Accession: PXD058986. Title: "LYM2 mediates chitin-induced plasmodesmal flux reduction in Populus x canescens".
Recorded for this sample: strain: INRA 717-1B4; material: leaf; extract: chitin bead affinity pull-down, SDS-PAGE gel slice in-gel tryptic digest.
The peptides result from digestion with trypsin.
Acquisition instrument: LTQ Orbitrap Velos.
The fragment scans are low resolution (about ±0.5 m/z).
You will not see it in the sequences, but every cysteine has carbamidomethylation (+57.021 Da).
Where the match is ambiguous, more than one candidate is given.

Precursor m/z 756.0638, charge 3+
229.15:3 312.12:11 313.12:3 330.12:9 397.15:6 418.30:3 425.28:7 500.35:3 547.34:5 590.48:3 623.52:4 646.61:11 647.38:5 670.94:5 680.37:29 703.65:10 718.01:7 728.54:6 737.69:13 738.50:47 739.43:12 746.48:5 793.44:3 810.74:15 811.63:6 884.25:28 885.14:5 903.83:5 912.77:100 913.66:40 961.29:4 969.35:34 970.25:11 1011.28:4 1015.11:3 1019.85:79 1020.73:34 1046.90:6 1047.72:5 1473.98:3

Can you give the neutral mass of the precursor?
2265.170 Da; that is (m/z − 1.00728) times 3.

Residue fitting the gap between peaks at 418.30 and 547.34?
A difference of 129.04 is observed; it matches glutamate (E), residue mass 129.04.

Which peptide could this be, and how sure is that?
DITLGFVDLLRDDFVEKDR
Posterior probability: 0.99

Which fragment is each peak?
912.77 (y15++), 1019.85 (y17++), 969.35 (y16++), 884.25 (y14++), 810.74 (y13++), 737.69 (b13++), 312.12 (b3-H2O), 646.61 (y16+++ or y5), 703.65 (y11++), 330.12 (b3), 425.28 (b4-H2O), 718.01 (y18+++), 1046.90 (b18++), 397.15 (y6++), 746.48 (b7), 670.94 (b12-H2O++), 547.34 (y4), 793.44 (y6), 229.15 (b2), 500.35 (b5), 418.30 (y3), 590.48 (y9++), 1473.98 (b13)

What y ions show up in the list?
y3, y4, y6, y9, y11, y13, y14, y15, y16, y17 and y18.

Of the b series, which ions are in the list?
b2, b3, b5, b7, b13 and b18.

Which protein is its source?
Ribulose bisphosphate carboxylase large chain (rbcL, A4GYR8, Populus trichocarpa), residues 340 to 358; the same sequence is also encoded elsewhere (other genes: 3).

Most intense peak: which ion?
m/z 912.77 is labelled y15++, which refers to the last 15 residues (GFVDLLRDDFVEKDR), charge 2+.